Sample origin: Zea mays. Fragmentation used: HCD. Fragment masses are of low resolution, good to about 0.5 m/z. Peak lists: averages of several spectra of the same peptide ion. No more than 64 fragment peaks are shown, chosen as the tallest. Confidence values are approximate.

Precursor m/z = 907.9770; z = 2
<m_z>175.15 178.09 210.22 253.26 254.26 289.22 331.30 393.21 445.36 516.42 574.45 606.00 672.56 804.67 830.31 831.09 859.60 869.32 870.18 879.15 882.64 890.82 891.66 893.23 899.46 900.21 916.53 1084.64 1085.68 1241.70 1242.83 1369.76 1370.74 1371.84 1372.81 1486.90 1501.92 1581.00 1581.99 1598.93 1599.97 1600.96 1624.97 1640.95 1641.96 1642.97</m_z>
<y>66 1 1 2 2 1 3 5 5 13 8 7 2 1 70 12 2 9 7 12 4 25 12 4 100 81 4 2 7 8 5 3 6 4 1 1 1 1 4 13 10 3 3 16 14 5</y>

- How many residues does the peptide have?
  15 residues.

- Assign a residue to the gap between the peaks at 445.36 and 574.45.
  For a gap of 129.09, the match is glutamate (E), with residue mass 129.04.

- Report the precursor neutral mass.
  The m/z less the proton mass (1.00728), all multiplied by 2, is 1813.939 Da.

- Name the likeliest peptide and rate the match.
  RLSSINVENVEENRR (confidence 0.99)

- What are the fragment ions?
  830.31: y14^2+
175.15: y1
1640.95: b14
1641.96: b14 isotope
574.45: y4
1370.74: b12
445.36: y3
882.64: b8-NH3
916.53: y7
331.30: y2
253.26: b2-NH3

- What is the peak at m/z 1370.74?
  m/z 1370.74, ion b12, the first 12 residues (RLSSINVENVEE), charge 1+.